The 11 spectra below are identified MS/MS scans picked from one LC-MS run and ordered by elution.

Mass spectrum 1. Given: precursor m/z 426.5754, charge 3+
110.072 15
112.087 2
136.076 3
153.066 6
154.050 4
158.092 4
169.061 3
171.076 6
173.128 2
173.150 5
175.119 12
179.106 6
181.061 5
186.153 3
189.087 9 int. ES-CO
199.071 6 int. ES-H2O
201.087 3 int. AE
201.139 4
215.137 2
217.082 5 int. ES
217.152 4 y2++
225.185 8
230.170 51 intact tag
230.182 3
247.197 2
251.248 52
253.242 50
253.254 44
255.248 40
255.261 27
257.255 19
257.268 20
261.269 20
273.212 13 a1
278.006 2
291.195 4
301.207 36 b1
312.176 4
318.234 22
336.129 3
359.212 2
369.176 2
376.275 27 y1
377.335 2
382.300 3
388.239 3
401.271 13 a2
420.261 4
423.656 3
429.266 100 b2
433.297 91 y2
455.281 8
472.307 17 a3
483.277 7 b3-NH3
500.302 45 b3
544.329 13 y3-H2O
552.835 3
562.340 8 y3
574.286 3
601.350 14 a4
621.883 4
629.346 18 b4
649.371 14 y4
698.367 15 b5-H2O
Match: (+229.16)-AQAESEGK(+229.16) [99%]
Formula: C48[13C]8H94N12[15N]2O19
Calculated monoisotopic mass: 1276.7029 Da
Intensity explained: 53%
Bond coverage: 7 of 7
Measured neutral mass: 1276.704 Da

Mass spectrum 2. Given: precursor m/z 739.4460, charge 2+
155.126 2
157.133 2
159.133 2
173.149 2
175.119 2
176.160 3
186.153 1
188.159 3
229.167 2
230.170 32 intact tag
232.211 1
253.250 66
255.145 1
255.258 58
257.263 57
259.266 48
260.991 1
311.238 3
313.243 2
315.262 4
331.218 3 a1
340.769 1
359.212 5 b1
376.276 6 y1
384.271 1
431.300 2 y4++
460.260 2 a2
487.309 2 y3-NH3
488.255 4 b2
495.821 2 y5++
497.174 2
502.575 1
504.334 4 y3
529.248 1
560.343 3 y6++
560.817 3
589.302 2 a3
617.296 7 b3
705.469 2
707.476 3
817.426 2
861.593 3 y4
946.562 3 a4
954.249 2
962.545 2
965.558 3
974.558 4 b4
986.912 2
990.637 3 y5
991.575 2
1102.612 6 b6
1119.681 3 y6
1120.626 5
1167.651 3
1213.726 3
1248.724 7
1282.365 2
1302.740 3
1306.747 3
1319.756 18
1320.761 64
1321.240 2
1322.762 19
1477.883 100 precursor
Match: (+229.16)-EEEK(+229.16)AGK(+229.16) [90%]
Formula: C56[13C]12H115N12[15N]3O20
Calculated monoisotopic mass: 1476.8756 Da
Intensity explained: 32%
Bond coverage: 5 of 6
Measured neutral mass: 1476.877 Da

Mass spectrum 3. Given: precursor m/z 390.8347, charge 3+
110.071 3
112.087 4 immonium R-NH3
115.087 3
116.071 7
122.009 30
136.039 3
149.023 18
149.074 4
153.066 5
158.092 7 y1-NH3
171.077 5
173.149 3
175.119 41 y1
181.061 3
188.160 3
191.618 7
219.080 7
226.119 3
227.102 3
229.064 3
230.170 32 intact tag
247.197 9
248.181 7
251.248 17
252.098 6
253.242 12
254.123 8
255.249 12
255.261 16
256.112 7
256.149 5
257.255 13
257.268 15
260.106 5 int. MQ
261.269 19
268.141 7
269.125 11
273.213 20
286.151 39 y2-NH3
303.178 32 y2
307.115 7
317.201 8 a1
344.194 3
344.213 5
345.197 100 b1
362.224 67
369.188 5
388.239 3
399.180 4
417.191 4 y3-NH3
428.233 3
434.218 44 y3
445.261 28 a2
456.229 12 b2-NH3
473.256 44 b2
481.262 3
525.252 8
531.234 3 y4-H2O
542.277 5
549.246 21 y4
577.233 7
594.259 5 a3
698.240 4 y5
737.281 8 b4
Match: [+229.1629]-DQC[+45.9877]DMQR [90%]
Measured neutral mass: 1169.482 Da

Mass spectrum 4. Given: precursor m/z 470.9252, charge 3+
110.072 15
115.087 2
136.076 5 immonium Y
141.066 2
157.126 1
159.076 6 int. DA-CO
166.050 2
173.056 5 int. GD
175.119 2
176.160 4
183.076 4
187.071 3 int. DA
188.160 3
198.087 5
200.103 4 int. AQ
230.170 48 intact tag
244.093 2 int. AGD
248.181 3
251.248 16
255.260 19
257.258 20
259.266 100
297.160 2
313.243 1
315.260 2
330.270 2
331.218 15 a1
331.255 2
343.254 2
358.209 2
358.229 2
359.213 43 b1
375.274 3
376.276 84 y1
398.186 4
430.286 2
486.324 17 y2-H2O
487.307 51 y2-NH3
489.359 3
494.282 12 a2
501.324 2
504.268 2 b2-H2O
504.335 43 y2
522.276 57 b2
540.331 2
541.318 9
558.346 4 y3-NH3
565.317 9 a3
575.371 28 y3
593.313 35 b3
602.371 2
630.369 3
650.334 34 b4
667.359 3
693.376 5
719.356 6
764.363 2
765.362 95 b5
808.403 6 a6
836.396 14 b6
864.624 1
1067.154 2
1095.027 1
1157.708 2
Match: (+229.16)-EYAGDAAQK(+229.16) [99%]
Formula: C56[13C]8H101N13[15N]2O20
Calculated monoisotopic mass: 1409.7556 Da
Intensity explained: 70%
Bond coverage: 8 of 8
Measured neutral mass: 1409.754 Da

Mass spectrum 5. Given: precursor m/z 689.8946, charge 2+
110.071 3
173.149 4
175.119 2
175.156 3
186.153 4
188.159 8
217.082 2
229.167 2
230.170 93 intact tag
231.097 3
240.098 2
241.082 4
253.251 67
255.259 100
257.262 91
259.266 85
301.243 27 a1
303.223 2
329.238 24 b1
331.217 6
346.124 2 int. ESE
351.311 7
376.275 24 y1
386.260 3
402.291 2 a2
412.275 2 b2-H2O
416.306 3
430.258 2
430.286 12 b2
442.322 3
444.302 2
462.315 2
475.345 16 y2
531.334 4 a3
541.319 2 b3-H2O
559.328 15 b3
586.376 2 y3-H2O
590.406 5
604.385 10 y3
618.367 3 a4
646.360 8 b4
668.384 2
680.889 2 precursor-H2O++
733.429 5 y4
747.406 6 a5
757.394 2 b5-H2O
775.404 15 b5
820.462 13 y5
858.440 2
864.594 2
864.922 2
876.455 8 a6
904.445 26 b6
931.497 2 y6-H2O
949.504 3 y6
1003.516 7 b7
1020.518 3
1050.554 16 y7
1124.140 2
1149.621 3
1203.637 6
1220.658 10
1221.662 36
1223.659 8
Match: (+229.16)-VTESEEVK(+229.16) [99%]
Formula: C54[13C]8H105N11[15N]2O21
Calculated monoisotopic mass: 1377.7757 Da
Intensity explained: 42%
Bond coverage: 7 of 7
Measured neutral mass: 1377.775 Da

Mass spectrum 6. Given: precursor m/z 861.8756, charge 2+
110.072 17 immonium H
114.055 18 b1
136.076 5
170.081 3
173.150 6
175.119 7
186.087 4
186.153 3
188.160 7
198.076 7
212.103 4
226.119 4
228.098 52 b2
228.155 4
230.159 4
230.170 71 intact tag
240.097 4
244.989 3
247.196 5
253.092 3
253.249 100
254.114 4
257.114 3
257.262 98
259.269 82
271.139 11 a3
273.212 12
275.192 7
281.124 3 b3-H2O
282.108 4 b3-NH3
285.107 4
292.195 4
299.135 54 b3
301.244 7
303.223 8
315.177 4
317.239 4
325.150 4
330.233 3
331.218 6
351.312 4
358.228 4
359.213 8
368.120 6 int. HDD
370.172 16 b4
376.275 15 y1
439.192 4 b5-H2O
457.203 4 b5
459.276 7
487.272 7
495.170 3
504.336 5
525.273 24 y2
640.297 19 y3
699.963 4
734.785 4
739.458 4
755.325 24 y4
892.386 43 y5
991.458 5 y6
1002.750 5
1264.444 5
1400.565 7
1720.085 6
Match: [+42.0106]-ANAASGM[+15.9949]AVHDDC[+45.9877]K[+229.1629] [90%]
Measured neutral mass: 1721.737 Da

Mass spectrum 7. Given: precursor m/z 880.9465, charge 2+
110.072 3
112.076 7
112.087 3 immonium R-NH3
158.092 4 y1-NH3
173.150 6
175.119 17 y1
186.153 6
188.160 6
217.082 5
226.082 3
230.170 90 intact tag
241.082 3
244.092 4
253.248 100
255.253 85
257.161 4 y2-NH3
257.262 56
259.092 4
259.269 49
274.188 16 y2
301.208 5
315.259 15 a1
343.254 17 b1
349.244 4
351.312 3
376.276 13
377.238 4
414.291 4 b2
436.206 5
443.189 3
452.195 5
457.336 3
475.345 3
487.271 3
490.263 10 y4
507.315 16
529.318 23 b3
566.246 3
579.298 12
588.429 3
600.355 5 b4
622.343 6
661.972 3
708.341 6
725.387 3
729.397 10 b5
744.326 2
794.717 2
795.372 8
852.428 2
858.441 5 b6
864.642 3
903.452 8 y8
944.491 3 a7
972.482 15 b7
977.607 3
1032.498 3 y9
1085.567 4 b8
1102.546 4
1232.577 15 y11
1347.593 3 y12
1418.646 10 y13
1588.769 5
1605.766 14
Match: (+229.16)-IADAEENLGESEVR [99%]
Formula: C70[13C]4H122N19[15N]O29
Calculated monoisotopic mass: 1759.8791 Da
Intensity explained: 37%
Bond coverage: 11 of 13
Measured neutral mass: 1759.878 Da
Another precursor seems to contribute: (+229.16)-FSDESVQNDMK(+229.16) [z=2] - y1 at 376.276, y2 at 507.315, b3 at 579.298, y3 at 622.343, b4 at 708.341, b5 at 795.372

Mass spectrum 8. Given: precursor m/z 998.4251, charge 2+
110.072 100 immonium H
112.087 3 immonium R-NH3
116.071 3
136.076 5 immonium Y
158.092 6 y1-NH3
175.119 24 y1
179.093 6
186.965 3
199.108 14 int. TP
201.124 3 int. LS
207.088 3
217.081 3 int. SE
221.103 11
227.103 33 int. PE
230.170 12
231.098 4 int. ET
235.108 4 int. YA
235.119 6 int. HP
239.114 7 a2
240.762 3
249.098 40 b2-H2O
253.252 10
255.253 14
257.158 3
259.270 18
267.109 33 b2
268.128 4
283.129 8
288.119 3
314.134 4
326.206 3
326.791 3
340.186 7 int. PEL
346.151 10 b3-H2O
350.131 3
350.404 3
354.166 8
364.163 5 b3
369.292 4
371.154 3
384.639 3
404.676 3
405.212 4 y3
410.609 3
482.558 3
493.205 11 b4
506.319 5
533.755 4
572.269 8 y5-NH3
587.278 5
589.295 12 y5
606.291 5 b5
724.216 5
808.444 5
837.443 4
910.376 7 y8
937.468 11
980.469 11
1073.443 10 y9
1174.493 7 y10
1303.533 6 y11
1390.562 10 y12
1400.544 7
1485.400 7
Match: [+42.0106]-SHPELSETYAC[+45.9877]TPSTER [90%]
Measured neutral mass: 1994.836 Da

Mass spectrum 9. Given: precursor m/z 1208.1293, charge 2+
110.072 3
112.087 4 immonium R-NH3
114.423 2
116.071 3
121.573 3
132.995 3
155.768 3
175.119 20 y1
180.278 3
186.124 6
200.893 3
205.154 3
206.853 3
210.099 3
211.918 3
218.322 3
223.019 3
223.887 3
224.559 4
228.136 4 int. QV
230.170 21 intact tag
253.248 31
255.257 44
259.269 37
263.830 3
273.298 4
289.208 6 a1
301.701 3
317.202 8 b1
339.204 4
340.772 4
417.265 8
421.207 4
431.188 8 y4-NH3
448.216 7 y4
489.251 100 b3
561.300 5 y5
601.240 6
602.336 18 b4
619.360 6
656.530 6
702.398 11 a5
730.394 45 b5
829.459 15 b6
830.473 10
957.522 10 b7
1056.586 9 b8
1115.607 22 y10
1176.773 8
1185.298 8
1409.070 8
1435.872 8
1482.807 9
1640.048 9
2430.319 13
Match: (+229.16)-SGDIQVQVEDENVLVISGER [99%]
Formula: C99[13C]4H172N27[15N]O38
Calculated monoisotopic mass: 2414.2492 Da
Intensity explained: 52%
Bond coverage: 11 of 19
Measured neutral mass: 2414.244 Da

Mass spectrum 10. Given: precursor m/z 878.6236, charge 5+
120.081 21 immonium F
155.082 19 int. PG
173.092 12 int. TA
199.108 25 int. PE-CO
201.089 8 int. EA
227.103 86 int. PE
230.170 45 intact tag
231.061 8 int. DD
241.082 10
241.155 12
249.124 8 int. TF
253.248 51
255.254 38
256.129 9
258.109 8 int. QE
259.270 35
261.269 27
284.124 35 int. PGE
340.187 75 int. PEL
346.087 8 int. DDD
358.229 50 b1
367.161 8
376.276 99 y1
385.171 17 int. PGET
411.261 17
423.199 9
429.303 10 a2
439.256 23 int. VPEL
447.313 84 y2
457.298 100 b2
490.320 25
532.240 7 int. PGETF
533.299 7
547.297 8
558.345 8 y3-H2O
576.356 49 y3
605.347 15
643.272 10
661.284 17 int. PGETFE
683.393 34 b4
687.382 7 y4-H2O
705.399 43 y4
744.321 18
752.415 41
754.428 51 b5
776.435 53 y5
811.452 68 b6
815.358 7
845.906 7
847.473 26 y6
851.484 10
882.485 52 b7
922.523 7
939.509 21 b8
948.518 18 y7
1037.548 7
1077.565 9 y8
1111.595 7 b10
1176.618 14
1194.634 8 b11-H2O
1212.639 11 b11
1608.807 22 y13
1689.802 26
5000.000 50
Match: (+229.16)-QVPEAGAGTATAQEENDDDDVPELVPGETFETAAEEAK(+229.16) [90%]
Formula: C180[13C]8H292N44[15N]2O74
Calculated monoisotopic mass: 4388.0709 Da
Intensity explained: 73%
Bond coverage: 18 of 37
Measured neutral mass: 4388.082 Da

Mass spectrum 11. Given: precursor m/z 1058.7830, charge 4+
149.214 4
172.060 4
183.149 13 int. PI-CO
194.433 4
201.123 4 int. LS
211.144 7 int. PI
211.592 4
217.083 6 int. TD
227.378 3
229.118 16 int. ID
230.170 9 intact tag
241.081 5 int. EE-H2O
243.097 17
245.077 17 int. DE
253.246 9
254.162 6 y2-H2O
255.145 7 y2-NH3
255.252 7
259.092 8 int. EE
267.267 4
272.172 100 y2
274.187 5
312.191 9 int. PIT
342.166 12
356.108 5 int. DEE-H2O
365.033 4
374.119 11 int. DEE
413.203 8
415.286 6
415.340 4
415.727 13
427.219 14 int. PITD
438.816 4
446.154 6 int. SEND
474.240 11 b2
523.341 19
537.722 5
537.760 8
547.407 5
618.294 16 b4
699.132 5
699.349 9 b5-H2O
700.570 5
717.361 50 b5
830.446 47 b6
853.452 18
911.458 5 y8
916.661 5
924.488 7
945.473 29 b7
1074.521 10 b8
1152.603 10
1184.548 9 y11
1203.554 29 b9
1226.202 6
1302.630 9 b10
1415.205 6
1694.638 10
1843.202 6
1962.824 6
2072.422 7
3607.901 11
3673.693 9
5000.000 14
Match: (+229.16)-EDGSVIDEEVVVPITDLSENDIVTIHDSAPALQDDPR [90%]
Formula: C178[13C]4H292N45[15N]O69
Calculated monoisotopic mass: 4231.0859 Da
Intensity explained: 63%
Bond coverage: 11 of 36
Measured neutral mass: 4231.103 Da

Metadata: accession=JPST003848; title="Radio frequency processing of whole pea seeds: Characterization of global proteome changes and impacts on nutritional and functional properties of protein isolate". The biological material was derived from Lathyrus oleraceus subsp. oleraceus. Experimental condition: material: seed protein isolate. The proteins were cleaved with trypsin. The spectra were recorded on Q Exactive.